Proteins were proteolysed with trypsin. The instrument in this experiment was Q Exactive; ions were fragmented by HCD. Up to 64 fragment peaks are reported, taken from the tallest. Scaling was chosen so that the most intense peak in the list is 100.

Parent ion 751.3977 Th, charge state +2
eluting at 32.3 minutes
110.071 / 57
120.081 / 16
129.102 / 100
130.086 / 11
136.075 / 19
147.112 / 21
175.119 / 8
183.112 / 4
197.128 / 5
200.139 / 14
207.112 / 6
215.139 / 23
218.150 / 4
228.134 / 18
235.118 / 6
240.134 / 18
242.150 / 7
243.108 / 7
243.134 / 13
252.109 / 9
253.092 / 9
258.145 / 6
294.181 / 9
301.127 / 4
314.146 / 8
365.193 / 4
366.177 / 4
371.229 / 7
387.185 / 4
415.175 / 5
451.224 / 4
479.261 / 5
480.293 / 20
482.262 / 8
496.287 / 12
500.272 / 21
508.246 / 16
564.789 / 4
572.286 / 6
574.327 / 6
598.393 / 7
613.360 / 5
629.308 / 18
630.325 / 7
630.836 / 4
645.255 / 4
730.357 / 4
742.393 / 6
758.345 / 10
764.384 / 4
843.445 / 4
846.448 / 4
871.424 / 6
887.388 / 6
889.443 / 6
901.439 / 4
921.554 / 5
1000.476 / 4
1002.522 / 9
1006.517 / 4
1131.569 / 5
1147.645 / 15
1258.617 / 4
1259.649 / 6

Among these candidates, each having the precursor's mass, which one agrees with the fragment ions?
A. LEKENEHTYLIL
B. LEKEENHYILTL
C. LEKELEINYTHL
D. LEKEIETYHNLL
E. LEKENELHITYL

D
The counts of b and y ions that match are 8 for A, 8 for B, 10 for C, 15 for D and 7 for E.

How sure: 99%
Matched peaks:
496.287	y4
889.443	y7
1002.522	y8
1131.569	y9
1259.649	y10
630.325	y10(2+)
243.134	b2
371.229	b3
500.272	b4
613.360	b5
742.393	b6
843.445	b7
1006.517	b8
572.286	b9(2+)
629.308	b10(2+)
479.261	y4-NH3
871.424	y7-H2O
482.262	b4-H2O
215.139	a2
365.193	internal HNL
387.185	internal EKE
415.175	internal YHN
110.071	Imm-H
136.075	Imm-Y